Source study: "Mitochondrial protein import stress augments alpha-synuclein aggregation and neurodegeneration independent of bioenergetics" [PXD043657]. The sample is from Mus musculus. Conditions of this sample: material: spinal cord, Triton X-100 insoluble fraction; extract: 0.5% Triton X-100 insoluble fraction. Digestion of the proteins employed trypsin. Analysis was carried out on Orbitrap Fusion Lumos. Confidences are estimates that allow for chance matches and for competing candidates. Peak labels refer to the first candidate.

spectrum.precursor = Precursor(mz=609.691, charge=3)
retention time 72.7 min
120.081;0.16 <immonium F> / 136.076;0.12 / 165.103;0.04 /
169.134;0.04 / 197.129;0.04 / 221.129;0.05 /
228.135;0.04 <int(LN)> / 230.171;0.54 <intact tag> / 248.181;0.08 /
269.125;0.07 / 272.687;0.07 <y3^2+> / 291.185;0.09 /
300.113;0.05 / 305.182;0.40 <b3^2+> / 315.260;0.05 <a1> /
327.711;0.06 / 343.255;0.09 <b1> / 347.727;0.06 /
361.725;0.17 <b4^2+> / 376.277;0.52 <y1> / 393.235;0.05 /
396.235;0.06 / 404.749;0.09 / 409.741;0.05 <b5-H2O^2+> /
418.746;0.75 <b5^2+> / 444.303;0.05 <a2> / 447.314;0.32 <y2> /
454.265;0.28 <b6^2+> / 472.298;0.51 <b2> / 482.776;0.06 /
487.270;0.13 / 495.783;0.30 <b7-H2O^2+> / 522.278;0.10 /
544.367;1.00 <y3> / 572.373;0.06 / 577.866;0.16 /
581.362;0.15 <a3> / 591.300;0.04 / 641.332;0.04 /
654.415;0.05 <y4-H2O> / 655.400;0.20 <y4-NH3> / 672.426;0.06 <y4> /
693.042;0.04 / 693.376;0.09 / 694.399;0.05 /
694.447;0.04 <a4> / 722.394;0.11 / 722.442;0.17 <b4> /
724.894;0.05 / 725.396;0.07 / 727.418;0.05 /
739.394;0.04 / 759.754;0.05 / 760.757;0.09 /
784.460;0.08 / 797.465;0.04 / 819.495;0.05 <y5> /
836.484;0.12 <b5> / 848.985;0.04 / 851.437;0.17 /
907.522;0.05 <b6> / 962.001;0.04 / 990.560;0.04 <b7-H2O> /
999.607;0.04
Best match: (+229.16)-IEHLNATFQPAK(+229.16) - 99%
PTMs: a TMT 6/10/11-plex tag on the N-terminus and a TMT 6/10/11-plex tag on K12; Theoretical neutral mass: 1826.0456 Da; Matched intensity: 71%; From protein: ArfGAP with dual PH domains 1 (Adap1, E9PY16); Protein positions: 177-188; Protein's organism: Mus musculus; Neutral mass: 1826.051 Da; Residues whose order the peaks leave open: none